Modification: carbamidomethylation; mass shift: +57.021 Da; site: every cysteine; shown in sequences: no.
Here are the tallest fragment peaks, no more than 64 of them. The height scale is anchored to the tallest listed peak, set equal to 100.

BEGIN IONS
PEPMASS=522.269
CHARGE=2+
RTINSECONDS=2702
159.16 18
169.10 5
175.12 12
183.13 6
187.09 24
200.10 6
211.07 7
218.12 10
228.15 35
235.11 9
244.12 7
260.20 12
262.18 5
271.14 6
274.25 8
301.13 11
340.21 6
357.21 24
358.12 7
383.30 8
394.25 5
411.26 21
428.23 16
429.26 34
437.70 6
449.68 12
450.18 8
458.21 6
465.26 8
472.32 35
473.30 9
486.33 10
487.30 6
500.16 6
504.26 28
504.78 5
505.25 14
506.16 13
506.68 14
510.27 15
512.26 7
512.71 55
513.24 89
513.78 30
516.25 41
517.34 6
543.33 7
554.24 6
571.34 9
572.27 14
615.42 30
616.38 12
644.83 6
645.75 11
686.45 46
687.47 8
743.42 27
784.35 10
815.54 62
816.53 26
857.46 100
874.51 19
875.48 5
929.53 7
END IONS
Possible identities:
1. SVNGDVPDIK: confident, 99%
Modifications: none
Formula: C44H74N12O17
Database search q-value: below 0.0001
Protein's organism: Prymnesium parvum
Measured neutral mass: 1042.523 Da
Peak annotations: 857.46 y8, 513.24 precursor-H2O++, 686.45 y6, 472.32 y4, 429.26 y8++, 743.42 y7, 357.21 y3-H2O, 187.09 b2, 159.16 a2, 572.27 b6, 260.20 y2, 301.13 b3, 784.35 b8, 571.34 y5, 687.47 y6 iso1, 340.21 b4-H2O, 554.24 b6-H2O, 169.10 b2-H2O

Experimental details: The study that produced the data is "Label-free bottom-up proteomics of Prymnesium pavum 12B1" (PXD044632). The sample under study is from Prymnesium parvum. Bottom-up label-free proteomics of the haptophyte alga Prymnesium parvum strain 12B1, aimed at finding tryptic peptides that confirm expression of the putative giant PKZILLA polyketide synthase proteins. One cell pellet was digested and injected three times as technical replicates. The sample: strain: 12B1; material: lyophilized cell pellet; extract: tryptic peptides (urea/SDS lysate). Protease used: trypsin. Instrument: Orbitrap Fusion, CID. MS2 resolution: low (0.5 m/z tolerance).